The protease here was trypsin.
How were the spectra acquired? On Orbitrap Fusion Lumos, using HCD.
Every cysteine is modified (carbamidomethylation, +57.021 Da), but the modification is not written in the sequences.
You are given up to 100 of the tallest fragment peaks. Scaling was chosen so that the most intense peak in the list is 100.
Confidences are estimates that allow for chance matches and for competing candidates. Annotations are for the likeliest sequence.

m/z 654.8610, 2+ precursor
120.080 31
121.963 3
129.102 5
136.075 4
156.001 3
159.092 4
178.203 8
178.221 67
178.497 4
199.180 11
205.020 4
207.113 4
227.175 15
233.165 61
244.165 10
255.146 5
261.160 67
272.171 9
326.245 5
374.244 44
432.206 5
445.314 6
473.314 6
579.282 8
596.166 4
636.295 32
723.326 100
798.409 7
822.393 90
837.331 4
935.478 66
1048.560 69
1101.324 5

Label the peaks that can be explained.
y2 (272.171); y3 (432.206); y5 (636.295); y6 (723.326); y7 (822.393); y8 (935.478); y9 (1048.560); b2 (261.160); b3 (374.244); y2-NH3 (255.146); a2 (233.165); internal-IL-CO (199.180); internal-IL (227.175); internal-LLV (326.245); imm F (120.080)

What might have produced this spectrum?
FILLVSGFCPR
How sure: very strong
Competing matches: none in contention